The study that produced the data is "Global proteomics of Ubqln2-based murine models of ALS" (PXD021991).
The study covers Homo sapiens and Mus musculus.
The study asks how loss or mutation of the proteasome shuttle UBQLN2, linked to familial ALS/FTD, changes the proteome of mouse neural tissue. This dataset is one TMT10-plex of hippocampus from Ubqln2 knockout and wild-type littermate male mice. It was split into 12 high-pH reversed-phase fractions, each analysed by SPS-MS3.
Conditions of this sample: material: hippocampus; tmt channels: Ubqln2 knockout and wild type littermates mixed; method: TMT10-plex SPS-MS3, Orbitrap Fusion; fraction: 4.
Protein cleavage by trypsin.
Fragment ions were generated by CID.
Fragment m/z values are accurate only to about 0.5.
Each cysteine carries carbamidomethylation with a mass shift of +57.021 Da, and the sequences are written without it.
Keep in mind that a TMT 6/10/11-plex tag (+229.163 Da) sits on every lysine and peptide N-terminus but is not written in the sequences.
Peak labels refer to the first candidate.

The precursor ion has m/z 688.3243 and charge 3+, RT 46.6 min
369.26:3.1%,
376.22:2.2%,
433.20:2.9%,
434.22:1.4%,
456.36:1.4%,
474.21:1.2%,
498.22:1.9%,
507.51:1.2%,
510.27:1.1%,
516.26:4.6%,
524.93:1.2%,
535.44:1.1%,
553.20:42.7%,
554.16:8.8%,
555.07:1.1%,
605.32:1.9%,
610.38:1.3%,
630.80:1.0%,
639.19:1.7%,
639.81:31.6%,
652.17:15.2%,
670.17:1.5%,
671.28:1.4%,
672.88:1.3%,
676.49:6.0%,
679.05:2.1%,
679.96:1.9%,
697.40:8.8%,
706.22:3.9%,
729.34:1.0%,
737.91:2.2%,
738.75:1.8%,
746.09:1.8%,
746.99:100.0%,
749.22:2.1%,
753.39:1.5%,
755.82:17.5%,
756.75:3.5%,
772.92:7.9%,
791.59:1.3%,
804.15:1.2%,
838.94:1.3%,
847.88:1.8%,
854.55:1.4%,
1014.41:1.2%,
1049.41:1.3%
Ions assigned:
- 369.26: y3
- 516.26: b9-H2O++
- 553.20: y5
- 554.16: y5 isotope
- 652.17: y6
- 697.40: b12-H2O++
- 706.22: b12++
- 746.99: b13-H2O++
- 755.82: b13++
ID: ADSDSADSACTTVPSPPR [very likely]
Mods: only the fixed ones
Chemical formula: C80[13C]4H136N23[15N]O34S
Precursor mass error: +1.7 ppm
Backbone bonds with an ion: 3 of 17
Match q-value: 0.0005